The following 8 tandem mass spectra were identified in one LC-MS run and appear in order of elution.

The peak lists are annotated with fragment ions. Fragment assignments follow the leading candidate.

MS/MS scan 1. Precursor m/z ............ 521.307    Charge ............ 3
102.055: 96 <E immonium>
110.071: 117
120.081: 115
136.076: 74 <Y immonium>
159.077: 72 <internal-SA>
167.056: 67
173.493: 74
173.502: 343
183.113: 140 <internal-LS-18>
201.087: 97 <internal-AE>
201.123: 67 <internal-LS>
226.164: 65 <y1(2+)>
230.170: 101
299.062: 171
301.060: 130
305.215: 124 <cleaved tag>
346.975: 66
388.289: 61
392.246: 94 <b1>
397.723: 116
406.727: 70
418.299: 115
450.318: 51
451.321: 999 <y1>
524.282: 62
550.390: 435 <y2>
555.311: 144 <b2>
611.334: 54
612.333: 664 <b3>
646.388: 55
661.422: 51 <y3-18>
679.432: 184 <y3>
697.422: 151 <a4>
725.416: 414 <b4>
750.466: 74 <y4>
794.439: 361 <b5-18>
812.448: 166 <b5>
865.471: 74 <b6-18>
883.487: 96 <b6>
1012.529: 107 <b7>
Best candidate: [+304.2071]-SYGLSAEVK[+304.2071]
Confidence: 0.99
Other contenders: nothing close
Modified residues: a TMTpro tag on the N-terminus and a TMTpro tag on K9
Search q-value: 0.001
Residues the ladder does not order: none

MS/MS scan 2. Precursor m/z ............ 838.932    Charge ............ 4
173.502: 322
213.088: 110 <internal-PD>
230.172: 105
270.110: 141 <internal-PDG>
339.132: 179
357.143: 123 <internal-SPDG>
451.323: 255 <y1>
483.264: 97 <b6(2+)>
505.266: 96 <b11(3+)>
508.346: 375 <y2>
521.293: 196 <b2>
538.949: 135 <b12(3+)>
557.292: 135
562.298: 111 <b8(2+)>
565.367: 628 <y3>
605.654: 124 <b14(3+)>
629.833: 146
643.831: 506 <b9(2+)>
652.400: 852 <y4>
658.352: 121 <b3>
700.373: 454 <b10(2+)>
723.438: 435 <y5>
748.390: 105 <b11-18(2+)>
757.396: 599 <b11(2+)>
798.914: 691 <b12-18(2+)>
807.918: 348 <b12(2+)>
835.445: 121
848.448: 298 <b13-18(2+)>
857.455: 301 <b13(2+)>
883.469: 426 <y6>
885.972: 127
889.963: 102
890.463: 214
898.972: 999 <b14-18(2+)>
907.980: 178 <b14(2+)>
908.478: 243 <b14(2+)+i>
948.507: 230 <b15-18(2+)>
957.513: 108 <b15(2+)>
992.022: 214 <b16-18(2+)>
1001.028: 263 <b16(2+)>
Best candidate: [+304.2071]-TN[+0.9840]HIGHTGYLNTVTVSPDGSLC[+57.0215]ASGGK[+304.2071]
Confidence: 0.98
Other contenders: nothing close
Modified residues: a TMTpro tag on the N-terminus, deamidation on N2, carbamidomethylation on C22 and a TMTpro tag on K27
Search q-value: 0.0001
Residues the ladder does not order: T1-N2, I4-H6, T7-G8, P17-L21

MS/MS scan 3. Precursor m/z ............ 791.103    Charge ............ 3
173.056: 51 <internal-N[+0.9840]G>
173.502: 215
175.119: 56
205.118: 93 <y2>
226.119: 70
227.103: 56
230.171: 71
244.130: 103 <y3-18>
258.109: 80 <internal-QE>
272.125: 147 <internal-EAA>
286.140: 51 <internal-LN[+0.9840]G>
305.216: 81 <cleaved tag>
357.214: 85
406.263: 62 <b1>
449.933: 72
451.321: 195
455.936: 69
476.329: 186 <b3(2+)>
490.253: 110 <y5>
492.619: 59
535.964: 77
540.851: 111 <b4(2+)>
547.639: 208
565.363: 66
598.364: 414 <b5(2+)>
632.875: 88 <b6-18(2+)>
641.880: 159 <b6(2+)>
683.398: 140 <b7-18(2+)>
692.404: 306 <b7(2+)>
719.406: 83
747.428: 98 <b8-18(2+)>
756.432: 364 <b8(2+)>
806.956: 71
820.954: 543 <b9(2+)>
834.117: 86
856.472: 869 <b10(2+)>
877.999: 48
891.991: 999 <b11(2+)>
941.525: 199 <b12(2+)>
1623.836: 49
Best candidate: [+304.2071]-TLK[+304.2071]EDSTQEAAVLN[+0.9840]GVS
Confidence: 0.85
Other contenders: [+304.2071]-TLK[+304.2071]EDSTQEAAVLNGVS via the M+1 peak (prob. 0.05)
Modified residues: a TMTpro tag on the N-terminus, a TMTpro tag on K3 and deamidation on N14
Residues the ladder does not order: L2-K3, L13-G15, V16-S17

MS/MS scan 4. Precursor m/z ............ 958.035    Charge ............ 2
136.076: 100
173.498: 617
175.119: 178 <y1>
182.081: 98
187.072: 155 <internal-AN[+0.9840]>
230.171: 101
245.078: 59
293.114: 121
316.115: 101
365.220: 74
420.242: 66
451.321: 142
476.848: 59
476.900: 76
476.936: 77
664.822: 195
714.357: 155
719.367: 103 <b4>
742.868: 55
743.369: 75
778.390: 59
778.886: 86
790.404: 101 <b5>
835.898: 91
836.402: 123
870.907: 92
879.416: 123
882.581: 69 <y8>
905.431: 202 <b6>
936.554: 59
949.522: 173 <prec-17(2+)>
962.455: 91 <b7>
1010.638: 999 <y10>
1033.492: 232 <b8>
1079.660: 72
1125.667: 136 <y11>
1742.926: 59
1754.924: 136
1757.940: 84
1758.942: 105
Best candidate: [+304.2071]-GNENAN[+0.9840]GAPAITLLVR
Confidence: 0.85
Other contenders: nothing close
Modified residues: a TMTpro tag on the N-terminus and deamidation on N6
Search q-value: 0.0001
Residues the ladder does not order: G1-N4, P9-V15

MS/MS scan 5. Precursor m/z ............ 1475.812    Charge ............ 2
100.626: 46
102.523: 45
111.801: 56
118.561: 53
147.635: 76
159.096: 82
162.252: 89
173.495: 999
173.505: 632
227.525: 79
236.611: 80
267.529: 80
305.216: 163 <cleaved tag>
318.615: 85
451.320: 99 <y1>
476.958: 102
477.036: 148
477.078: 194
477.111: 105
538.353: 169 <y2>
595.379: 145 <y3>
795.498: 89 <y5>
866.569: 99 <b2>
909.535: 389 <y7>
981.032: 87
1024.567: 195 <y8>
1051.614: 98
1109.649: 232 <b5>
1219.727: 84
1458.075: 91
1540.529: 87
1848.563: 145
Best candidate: [+304.2071]-EK[+304.2071]GADFLVTEVEN[+0.9840]GGSLGSK[+304.2071]
Confidence: 0.90
Other contenders: nothing close
Modified residues: a TMTpro tag on the N-terminus, a TMTpro tag on K2, deamidation on N13 and a TMTpro tag on K20
Residues the ladder does not order: E1-K2, G3-D5, F6-E12, S16-L17

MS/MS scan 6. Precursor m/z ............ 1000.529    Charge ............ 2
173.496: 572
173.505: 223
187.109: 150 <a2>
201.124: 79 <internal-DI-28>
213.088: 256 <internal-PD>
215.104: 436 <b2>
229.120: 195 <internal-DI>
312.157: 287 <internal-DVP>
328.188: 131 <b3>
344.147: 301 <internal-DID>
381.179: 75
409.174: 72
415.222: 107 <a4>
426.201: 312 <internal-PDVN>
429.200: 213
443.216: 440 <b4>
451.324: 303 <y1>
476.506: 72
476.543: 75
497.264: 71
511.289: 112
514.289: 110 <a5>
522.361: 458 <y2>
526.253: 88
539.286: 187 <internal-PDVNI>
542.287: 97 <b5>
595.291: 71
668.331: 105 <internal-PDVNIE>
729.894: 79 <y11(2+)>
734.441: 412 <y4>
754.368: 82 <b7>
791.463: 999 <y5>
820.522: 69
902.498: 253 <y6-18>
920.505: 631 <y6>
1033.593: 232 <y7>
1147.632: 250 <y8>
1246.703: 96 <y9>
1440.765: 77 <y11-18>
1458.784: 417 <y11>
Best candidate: VDIDVPDVNIEGPDAK[+304.2071]
Confidence: 0.99
Other contenders: nothing close
Modified residues: a TMTpro tag on K16
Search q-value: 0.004
Residues the ladder does not order: V1-D2, P6-D7, P13-D14

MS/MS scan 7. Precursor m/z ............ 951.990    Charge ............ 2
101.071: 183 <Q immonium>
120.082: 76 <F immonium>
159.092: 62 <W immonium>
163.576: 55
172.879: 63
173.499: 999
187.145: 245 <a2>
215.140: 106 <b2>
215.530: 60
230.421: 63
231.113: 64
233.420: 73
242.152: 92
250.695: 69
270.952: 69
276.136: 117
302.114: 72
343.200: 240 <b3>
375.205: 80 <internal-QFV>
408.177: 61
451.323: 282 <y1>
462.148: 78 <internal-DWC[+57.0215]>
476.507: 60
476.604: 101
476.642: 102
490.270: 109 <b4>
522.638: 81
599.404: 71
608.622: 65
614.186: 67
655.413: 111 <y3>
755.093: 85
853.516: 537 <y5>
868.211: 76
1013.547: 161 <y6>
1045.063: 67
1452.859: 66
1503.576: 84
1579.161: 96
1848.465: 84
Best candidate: TIQFVDWC[+57.0215]PTGFK[+304.2071]
Confidence: 0.99
Other contenders: nothing close
Modified residues: carbamidomethylation on C8 and a TMTpro tag on K13
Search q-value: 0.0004
Residues the ladder does not order: T1-I2, V5-W7, P9-T10, G11-F12

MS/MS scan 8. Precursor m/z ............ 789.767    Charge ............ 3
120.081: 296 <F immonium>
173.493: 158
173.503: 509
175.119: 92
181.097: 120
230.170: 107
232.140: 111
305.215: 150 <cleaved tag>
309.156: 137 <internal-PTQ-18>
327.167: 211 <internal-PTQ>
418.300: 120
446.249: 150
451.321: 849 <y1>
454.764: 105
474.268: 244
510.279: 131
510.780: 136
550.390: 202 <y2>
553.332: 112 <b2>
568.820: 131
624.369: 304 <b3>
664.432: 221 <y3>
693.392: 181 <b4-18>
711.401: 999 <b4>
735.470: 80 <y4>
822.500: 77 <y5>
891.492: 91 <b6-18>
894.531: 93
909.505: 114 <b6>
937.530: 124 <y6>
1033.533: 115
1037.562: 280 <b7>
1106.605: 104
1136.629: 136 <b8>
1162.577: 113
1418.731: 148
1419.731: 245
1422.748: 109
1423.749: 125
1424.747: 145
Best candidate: [+304.2071]-TFASPTQVFFDSANVK[+304.2071]
Confidence: 0.99
Other contenders: nothing close
Modified residues: a TMTpro tag on the N-terminus and a TMTpro tag on K16
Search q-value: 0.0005
Residues the ladder does not order: T1-F2, P5-T6

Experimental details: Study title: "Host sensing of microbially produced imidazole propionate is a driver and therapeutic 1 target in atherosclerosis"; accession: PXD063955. Derived from Mus musculus. The study tests whether the microbial metabolite imidazole propionate (ImP) drives atherosclerosis through the imidazoline-1 receptor in myeloid cells. Mouse bone marrow-derived macrophages and embryonic fibroblasts were treated in vitro with or without ImP (10 µM), with or without the receptor antagonist AGN192403, for 3 h, then analysed by proteomics and phosphoproteomics. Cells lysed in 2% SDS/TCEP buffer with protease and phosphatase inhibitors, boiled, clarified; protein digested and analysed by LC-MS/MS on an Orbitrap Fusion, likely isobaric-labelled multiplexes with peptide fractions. Enzyme: trypsin. The measurements used Orbitrap Fusion as the mass spectrometer and HCD for fragmentation.